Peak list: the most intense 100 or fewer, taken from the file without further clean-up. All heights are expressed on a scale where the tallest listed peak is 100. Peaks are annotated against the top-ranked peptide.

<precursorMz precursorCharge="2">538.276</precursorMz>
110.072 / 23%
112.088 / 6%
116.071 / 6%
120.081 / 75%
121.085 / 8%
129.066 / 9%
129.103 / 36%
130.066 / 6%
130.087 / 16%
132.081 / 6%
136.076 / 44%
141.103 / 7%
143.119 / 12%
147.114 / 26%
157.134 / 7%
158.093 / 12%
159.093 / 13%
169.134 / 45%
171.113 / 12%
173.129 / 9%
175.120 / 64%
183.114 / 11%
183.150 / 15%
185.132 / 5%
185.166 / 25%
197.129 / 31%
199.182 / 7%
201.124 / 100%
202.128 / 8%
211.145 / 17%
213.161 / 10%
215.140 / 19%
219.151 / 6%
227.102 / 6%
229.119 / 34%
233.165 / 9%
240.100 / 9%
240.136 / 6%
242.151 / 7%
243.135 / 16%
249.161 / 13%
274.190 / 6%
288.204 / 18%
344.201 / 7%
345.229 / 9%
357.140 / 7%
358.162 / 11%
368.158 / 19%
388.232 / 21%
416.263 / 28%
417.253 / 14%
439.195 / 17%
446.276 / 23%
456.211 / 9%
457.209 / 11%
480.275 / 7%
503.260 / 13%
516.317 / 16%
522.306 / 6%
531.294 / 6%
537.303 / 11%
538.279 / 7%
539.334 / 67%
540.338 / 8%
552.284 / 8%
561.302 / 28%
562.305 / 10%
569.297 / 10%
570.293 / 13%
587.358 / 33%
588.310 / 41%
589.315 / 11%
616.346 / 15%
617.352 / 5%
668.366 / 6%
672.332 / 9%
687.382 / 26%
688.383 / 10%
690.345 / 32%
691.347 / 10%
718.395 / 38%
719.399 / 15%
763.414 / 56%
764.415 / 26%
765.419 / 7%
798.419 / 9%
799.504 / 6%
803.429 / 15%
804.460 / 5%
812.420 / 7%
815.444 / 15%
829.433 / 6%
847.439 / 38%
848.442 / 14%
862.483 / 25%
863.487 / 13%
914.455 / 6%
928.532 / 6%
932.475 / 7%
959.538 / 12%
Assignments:
  175.120 y1 +R
  288.204 y2 +L
  516.317 y4 +VE
  587.358 y5 +A
  718.395 y6 +M
  847.439 y7 +E
  229.119 b2 +DL
  358.162 b3 +E
  158.093 y1-NH3
  829.433 y7-H2O
  201.124 a2
  538.279 precursor(2+)
  112.088 R-NH3 immonium
  202.128 a2+i
  719.399 y6+i
  848.442 y7+i
Assignment: DLEMAVELR (0.99)
Modified residues: none
Molecular formula: C45H78N12O16S
Calculated monoisotopic mass: 1074.5379 Da
Intensity explained: 24%
Backbone bonds with an ion: 6 of 8
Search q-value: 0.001
Observed mass: 1074.537 Da
Order not shown by the fragments: D1-L2, V6-E7

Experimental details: Protein digestion was performed with trypsin. Fragmentation used: HCD.